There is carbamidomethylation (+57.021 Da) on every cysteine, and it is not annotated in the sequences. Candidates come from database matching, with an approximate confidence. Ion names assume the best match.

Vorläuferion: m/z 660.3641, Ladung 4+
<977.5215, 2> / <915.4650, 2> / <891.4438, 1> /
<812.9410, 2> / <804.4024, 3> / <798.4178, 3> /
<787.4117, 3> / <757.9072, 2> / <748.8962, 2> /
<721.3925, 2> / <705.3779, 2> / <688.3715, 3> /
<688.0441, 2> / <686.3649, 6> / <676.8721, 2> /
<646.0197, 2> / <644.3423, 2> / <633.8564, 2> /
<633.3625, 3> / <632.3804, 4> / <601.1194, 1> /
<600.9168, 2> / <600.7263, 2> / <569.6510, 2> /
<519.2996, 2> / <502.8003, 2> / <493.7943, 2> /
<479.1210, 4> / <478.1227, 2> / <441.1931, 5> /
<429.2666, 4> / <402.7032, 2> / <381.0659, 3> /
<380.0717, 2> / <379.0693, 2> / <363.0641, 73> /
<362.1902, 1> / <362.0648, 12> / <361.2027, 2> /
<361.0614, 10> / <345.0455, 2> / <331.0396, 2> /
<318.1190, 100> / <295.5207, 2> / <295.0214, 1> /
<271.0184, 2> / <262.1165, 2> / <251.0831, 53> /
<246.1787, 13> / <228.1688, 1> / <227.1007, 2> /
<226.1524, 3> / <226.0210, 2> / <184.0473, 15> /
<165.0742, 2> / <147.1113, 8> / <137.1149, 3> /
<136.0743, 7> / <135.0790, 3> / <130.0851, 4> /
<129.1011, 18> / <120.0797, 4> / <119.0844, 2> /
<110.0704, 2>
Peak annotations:
147.1113: y1
246.1787: y2
361.2027: y3
686.3649: y6
787.4117: y7
915.4650: y8
891.4438: y16++
519.2996: b4
632.3804: b5
429.2666: b7++
502.8003: b8++
676.8721: b11++
705.3779: b12++
748.8962: b13++
812.9410: b14++
798.4178: b21+++
129.1011: y1-H2O
130.0851: y1-NH3
228.1688: y2-H2O
493.7943: b8-H2O++
120.0797: immonium F
Match: SRFKLPKFNFSGSKVQTPEVDVK
Certainty: 99%
Formula: C121H192N32O34
Error: -0.2 ppm
Protein's organism: Homo sapiens
Observed mass: 2637.427 Da
Order taken from the database: S1-K4, P6-K7, N9-S11, P18-V20

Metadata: This sample is of Homo sapiens origin. Recorded for this sample: material: primary proximal tubular epithelial cells; method: SILAC spike-in (heavy reference), Q Exactive. Fragmentation | HCD.